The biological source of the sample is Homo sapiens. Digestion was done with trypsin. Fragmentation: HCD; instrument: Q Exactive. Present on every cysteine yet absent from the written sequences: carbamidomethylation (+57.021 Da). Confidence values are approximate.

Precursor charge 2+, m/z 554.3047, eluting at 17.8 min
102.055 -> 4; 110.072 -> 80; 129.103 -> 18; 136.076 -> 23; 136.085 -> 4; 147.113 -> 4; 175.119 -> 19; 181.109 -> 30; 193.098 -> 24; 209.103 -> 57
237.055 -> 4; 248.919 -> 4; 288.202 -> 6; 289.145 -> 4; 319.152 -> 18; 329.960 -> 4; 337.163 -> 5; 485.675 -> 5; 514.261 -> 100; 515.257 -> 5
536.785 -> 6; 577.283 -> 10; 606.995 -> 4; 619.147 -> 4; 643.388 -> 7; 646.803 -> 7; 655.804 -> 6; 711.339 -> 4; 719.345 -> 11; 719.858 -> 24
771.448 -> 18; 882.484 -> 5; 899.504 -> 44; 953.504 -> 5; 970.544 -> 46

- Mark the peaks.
  m/z 175.119: y1 +R
m/z 288.202: y2 +I
m/z 643.388: y5 +QQV
m/z 771.448: y6 +Q
m/z 899.504: y7 +Q
m/z 970.544: y8 +A
m/z 209.103: b2 +HA
m/z 337.163: b3 +Q
m/z 882.484: y7-17
m/z 319.152: b3-18
m/z 181.109: a2
m/z 110.072: immonium H

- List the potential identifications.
  HAQQQQVIR
Conf.: 99%

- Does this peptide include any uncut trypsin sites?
  No missed cleavages.